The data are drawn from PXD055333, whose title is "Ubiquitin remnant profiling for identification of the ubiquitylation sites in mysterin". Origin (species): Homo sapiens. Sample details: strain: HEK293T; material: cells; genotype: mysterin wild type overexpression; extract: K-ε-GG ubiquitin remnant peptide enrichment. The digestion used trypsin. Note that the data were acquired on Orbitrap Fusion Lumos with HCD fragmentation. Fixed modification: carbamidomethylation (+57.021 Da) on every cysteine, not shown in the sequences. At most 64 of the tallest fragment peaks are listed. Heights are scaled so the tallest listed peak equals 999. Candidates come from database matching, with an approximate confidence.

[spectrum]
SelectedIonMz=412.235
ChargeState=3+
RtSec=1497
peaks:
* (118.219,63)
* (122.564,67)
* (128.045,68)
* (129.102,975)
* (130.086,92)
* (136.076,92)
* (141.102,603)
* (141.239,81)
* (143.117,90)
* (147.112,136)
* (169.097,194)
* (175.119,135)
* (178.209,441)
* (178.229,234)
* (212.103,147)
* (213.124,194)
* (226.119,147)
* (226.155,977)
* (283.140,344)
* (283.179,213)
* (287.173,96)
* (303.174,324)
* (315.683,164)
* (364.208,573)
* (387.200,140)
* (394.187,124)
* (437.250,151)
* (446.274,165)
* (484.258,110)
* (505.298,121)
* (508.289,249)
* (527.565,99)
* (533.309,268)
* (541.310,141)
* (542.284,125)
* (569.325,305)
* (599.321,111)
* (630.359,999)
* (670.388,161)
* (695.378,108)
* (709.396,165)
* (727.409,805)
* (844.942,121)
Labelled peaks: y1 +K (147.112), y3 +GK[GG] (446.274), y4 +S (533.309), y5 +P (630.359), y5(2+) (315.683), y6 +P (727.409), y6(2+) (364.208), y9(2+) +GPK (505.298), y11(2+) +AG (569.325), b2 +PA (169.097), b3 +G (226.119), b4 +G (283.140), b6 +PK (508.289), b7(2+) +P (303.174), y1-H2O (129.102), y1-NH3 (130.086), y6-H2O (709.396), a2 (141.102), int GGP (212.103), int PK (226.155), int GPK (283.179), int SGK[GG] (387.200)
Leading candidate: PAGGPKPPSGK[GG]K
Certainty: 99%
Mods: a diglycine remnant of ubiquitin on K11
Formula: C54H91N17O16
Intensity explained: 74%
Cleavages seen: 9 of 11
Source protein: T-complex protein 1 subunit theta (CCT8, P50990)
Residues: 529-540
Protein's organism: Homo sapiens